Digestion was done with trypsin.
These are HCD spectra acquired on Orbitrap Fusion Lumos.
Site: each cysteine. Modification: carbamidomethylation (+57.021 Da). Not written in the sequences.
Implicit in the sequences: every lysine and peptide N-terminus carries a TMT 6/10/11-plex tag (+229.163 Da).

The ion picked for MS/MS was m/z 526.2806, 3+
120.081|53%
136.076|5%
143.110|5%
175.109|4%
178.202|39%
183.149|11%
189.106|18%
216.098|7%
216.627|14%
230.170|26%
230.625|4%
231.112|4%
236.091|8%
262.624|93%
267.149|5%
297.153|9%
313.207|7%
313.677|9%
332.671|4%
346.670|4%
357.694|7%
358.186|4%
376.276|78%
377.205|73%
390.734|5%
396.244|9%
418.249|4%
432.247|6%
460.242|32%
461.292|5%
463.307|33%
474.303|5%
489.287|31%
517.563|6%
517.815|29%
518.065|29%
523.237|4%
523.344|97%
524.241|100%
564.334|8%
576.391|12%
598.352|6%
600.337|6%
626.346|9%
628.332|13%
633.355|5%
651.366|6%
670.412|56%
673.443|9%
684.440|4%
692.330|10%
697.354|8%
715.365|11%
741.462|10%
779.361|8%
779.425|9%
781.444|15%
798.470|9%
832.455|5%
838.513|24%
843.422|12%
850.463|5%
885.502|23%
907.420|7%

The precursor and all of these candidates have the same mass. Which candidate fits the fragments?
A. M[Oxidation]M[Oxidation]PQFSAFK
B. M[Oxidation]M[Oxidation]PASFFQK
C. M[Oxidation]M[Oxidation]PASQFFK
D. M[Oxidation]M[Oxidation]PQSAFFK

C

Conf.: 0.99
Fragment assignments: y1 376.276, y2 523.344, y3 670.412, y4 798.470, y5 885.502, b1 377.205, b2 524.241, b4 692.330, b5 779.361, b6 907.420, y4-NH3 781.444, b2-CH4SO 460.242, b4-CH4SO 628.332, b5-CH4SO 715.365, b6-CH4SO 843.422, internal SQ 216.098, immonium F 120.081, intact tag 230.170